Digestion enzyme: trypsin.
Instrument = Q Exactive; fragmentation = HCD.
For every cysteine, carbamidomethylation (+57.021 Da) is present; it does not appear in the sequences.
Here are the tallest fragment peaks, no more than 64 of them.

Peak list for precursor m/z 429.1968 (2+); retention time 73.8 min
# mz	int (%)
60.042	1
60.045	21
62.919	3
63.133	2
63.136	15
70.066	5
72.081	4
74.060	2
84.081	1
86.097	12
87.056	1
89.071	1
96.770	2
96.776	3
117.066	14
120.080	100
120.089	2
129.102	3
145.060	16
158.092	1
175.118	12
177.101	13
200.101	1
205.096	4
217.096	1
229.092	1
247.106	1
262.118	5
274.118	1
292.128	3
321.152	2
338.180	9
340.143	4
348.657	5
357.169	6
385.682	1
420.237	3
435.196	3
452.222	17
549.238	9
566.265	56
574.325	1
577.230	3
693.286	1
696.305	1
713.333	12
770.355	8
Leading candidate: SGFNNYR
Confidence in the match: 99%
Alternatives: none
Modifications: none; Monoisotopic mass: 856.3828 Da; Precursor error: -4.3 ppm; Share of listed intensity explained: 82%; Bonds covered: 6 of 6; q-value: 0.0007; Neutral mass: 856.379 Da; Specificity: one end was not made by the enzyme; Order not shown by the fragments: none
Peak assignments:
y1	175.118
y2	338.180
y3	452.222
y4	566.265
y5	713.333
y5++	357.169
y6	770.355
y6++	385.682
b2	145.060
b3	292.128
y1-NH3	158.092
y2-NH3	321.152
y3-NH3	435.196
y4-NH3	549.238
y5-NH3	696.305
y5-NH3++	348.657
b3-H2O	274.118
a1	60.045
a2	117.066
internal GF-CO	177.101
internal GF	205.096
internal NN	229.092
internal FN	262.118
imm(N)	87.056
imm(F)	120.080